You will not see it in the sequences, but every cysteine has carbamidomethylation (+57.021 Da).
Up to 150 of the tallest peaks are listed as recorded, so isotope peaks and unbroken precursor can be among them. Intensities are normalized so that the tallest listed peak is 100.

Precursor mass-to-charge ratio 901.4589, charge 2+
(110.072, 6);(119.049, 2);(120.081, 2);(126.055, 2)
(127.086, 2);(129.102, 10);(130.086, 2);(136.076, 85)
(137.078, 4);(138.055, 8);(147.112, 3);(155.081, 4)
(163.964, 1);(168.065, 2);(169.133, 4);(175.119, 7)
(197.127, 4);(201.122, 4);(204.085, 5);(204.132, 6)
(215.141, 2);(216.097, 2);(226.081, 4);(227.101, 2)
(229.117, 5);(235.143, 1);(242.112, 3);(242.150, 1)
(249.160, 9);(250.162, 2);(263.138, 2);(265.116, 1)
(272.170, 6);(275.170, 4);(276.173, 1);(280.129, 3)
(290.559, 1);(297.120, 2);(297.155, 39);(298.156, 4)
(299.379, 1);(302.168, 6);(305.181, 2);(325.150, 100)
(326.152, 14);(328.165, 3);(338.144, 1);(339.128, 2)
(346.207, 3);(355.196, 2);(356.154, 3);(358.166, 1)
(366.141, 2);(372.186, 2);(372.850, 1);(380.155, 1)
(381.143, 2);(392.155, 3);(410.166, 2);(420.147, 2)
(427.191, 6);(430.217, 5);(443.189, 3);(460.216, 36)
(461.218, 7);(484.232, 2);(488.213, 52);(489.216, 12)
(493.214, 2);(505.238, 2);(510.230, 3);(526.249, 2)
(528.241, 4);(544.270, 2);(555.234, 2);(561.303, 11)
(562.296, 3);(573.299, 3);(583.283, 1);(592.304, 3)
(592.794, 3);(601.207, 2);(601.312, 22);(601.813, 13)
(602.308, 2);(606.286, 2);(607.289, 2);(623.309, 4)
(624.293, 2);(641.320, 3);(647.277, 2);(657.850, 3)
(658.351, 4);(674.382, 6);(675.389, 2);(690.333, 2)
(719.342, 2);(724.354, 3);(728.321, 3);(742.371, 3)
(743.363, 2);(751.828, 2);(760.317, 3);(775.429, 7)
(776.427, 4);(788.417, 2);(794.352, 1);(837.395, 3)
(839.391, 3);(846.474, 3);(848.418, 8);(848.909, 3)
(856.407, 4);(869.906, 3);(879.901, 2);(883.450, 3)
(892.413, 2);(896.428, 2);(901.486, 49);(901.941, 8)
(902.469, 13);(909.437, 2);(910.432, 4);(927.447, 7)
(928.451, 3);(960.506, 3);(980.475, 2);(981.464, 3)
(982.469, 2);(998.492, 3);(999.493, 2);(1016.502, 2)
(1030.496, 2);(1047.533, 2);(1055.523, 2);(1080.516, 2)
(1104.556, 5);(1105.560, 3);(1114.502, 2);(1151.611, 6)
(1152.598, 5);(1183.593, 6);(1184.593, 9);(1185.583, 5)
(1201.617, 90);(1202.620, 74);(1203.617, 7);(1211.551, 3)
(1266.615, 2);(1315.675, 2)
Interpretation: (pyro)-QNVYIPGSNATLTNAAGK [99%]
Mods: cyclisation to pyroglutamate on the N-terminus | Precursor mass error: +1.5 ppm | Share of listed intensity explained: 67% | Backbone bonds with an ion: 15 of 17 | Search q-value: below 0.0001 | Observed mass: 1800.903 Da
Labelled peaks:
mz,ion
127.086,int PG-CO
129.102,y1-H2O
130.086,y1-NH3
136.076,immonium Y
137.078,immonium Y isotope
147.112,y1
155.081,int PG
204.132,y2
216.097,int TN
226.081,b2
235.143,int VY-CO
242.112,int PGS
263.138,int VY
275.170,y3
276.173,y3 isotope
297.155,a3
298.156,a3 isotope
325.150,b3
326.152,b3 isotope
346.207,y4
355.196,int IPGS
356.154,int PGSN
427.191,int PGSNA
460.216,a4
461.218,a4 isotope
488.213,b4
489.216,b4 isotope
528.241,int PGSNAT
544.270,y6-NH3
561.303,y6
583.283,b5-H2O
592.304,y13-H2O 2+
592.794,y13-NH3 2+
601.312,y13 2+
601.813,y13 2+ isotope
657.850,y14 2+
658.351,y14 2+ isotope
674.382,y7
675.389,y7 isotope
775.429,y8
776.427,y8 isotope
846.474,y9
960.506,y10
1030.496,y11-NH3
1047.533,y11
1104.556,y12
1105.560,y12 isotope
1183.593,y13-H2O
1184.593,y13-NH3
1201.617,y13
1202.620,y13 isotope
1203.617,y13 2nd isotope

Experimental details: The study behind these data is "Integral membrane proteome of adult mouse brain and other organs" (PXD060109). Species: Mus musculus. Sample conditions: genotype: wild type; material: forebrain; extract: integral membrane fraction (carbonate-extracted); time: adult. Enzyme: trypsin.